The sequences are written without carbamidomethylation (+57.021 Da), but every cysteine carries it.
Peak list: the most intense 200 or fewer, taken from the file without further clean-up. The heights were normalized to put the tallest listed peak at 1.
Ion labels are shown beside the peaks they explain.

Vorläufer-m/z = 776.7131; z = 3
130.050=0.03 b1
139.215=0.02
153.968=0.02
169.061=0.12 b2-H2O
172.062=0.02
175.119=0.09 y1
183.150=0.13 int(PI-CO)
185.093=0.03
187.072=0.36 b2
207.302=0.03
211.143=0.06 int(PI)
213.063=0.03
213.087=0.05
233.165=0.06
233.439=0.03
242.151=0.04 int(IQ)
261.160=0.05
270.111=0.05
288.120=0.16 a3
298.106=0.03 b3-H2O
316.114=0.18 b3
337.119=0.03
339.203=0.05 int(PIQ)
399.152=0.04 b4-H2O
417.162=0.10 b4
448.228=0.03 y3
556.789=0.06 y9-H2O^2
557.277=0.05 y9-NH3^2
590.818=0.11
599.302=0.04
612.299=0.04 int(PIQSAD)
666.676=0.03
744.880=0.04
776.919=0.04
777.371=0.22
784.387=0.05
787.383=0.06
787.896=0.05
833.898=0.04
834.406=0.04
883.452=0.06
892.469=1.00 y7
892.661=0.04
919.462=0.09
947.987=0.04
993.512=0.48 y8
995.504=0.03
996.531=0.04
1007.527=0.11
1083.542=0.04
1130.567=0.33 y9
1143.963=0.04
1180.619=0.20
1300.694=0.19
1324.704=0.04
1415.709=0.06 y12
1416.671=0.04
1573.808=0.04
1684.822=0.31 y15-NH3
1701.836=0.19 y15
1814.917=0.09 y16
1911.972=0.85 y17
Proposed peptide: (ac)-SGETPIQSADGLHTPAYLSWR
Est. probability: 99%
Close rivals: none close
Modifications: acetylation on the N-terminus
Chemical formula: C103H154N28O34
Calculated mass: 2327.1182 Da
Protein's organism: Trichoplusia ni
Measured neutral mass: 2327.117 Da

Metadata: Organisms in this study: Spodoptera frugiperda and Trichoplusia ni. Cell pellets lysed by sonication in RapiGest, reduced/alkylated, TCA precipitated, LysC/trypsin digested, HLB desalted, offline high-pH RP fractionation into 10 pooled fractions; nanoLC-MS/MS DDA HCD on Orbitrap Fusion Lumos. enzyme=trypsin. Note that fragments of known charge are reported as if singly charged.